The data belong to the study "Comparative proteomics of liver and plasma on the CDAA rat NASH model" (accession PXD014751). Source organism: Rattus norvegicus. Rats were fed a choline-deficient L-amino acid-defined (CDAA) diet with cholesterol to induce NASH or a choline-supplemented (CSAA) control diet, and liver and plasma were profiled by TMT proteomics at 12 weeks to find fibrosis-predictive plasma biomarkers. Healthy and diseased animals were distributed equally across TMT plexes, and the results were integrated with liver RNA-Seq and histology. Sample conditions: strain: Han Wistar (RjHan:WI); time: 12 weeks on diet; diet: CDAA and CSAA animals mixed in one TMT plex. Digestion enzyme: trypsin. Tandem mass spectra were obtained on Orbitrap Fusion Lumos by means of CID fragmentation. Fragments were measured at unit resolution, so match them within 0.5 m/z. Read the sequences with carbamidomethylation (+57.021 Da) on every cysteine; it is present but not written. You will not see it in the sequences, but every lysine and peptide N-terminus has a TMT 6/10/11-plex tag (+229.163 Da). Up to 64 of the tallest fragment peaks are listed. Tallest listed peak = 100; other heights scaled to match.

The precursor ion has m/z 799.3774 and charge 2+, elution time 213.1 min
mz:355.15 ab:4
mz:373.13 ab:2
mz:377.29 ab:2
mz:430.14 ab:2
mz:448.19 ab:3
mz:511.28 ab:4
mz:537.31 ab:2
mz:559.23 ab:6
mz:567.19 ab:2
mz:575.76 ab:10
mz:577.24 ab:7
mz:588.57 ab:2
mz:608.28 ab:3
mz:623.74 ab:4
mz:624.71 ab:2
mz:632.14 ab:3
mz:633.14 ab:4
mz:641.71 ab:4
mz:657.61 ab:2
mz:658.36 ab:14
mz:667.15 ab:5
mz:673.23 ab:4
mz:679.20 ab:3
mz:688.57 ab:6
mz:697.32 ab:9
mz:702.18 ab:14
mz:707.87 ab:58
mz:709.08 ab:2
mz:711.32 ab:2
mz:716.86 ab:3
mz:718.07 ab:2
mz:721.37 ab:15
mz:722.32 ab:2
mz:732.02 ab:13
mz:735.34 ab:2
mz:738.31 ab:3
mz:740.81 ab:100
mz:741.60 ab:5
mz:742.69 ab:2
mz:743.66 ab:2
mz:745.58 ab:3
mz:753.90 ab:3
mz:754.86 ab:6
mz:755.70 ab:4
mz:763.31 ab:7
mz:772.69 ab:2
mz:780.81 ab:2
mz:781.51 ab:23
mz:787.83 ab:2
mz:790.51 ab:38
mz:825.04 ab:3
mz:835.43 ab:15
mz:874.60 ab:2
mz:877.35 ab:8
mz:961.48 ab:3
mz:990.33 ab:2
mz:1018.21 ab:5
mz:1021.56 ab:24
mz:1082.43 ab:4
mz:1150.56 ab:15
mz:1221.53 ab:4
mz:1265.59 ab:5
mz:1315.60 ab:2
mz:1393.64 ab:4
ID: FCALNWEDQSV
Estimated confidence: 99%
Modifications: only the fixed ones | Calculated monoisotopic mass: 1596.7445 Da | Mass error: -2.7 ppm | Cleavages seen: 9 of 10 | Organism: Rattus norvegicus | Peptide ends: one end was not made by the enzyme | Order not shown by the fragments: S10-V11
Fragment matches:
448.19  y_4
537.31  b_2
559.23  y_5-H2O
577.24  y_5
608.28  b_3
721.37  b_4
722.32  b_4 13C
763.31  y_6
790.51  prec-H2O²⁺
835.43  b_5
877.35  y_7
1021.56  b_6
1150.56  b_7
1221.53  y_10
1265.59  b_8
1393.64  b_9